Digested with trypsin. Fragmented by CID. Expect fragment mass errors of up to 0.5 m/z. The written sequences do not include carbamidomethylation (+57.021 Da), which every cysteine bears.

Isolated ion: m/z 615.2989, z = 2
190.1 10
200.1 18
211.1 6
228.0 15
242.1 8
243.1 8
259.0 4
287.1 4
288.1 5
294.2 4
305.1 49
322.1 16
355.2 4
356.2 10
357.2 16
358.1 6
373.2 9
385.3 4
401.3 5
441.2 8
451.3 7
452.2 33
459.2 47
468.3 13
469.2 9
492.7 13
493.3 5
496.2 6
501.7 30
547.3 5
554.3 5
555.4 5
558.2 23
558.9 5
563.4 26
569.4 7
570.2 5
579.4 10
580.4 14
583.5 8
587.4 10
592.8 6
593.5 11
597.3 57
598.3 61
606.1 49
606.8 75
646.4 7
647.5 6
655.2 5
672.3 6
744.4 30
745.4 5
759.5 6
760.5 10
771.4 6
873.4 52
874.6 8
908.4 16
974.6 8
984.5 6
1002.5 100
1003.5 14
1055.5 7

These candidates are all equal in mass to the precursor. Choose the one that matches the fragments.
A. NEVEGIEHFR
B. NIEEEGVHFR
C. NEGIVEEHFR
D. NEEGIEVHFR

Answer: B
Matched b and y ions by option: 7 for A, 14 for B, 7 for C and 9 for D.

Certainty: 0.99
Fragment ions:
* 200.1 = a_2
* 211.1 = b_2-NH3
* 228.0 = b_2
* 305.1 = y_2-NH3
* 322.1 = y_2
* 357.2 = b_3
* 358.1 = b_3 13C
* 373.2 = y_6(2+)
* 441.2 = y_3-H2O
* 459.2 = y_3
* 468.3 = b_4-H2O
* 492.7 = y_8-H2O(2+)
* 501.7 = y_8(2+)
* 558.2 = y_4 or y_9(2+)
* 597.3 = b_5-H2O or y_5-H2O
* 598.3 = y_5-NH3 or b_5-NH3
* 606.1 = prec-H2O(2+)
* 655.2 = b_6-NH3
* 672.3 = b_6
* 744.4 = y_6
* 745.4 = y_6 13C
* 771.4 = b_7
* 873.4 = y_7
* 874.6 = y_7 13C
* 908.4 = b_8
* 984.5 = y_8-H2O
* 1002.5 = y_8
* 1003.5 = y_8 13C
* 1055.5 = b_9